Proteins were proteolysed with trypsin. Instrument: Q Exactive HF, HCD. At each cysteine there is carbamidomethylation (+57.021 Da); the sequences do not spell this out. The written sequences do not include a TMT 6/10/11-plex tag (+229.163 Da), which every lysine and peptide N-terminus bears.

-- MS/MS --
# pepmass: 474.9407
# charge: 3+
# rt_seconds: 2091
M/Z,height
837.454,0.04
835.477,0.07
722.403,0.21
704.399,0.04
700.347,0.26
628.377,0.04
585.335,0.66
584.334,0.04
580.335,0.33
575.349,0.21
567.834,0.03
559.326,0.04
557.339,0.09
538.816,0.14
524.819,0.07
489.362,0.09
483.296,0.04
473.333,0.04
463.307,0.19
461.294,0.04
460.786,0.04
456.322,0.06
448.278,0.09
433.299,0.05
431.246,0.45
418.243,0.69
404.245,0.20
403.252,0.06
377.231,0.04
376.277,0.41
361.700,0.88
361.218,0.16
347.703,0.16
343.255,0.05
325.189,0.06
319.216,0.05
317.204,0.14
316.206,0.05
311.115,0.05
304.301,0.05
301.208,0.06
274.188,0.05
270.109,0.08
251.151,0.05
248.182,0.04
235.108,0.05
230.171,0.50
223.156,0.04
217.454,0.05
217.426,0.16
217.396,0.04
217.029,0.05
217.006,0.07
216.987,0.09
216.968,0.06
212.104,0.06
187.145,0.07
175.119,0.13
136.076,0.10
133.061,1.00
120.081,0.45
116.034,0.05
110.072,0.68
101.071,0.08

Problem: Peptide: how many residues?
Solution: Residues: 10.

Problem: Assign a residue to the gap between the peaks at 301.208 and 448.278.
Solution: Difference 147.070, in line with phenylalanine (F) (residue mass 147.068).

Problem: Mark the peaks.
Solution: {"y1": 133.061, "b1": 301.208, "b2": 448.278, "b3": 585.335, "b4": 722.403, "b4^2": 361.700, "b5": 835.477, "b5^2": 418.243, "b7^2": 538.816, "y1-17": 116.034, "b8-18^2": 580.335, "a3": 557.339, "int(HL-28)": 223.156, "int(HL)": 251.151, "imm Q": 101.071, "imm H": 110.072, "imm F": 120.081, "cleaved tag": 230.171}

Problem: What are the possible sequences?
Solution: AFHHLLQTLN
Chance of being right: 99%

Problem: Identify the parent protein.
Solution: Alpha-1-antiproteinase (Serpina1, P17475), residues 113 to 122; the same sequence is also encoded elsewhere (other genes: 1).

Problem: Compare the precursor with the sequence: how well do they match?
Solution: With a calculated m/z of 474.9400, the error comes to +1.4 ppm.

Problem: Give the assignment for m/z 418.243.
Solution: The peak at m/z 418.243 is the ion b5^2, which here means the first 5 residues (AFHHL), charge 2+.

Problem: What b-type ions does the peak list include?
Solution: b1, b2, b3, b4, b5 and b7.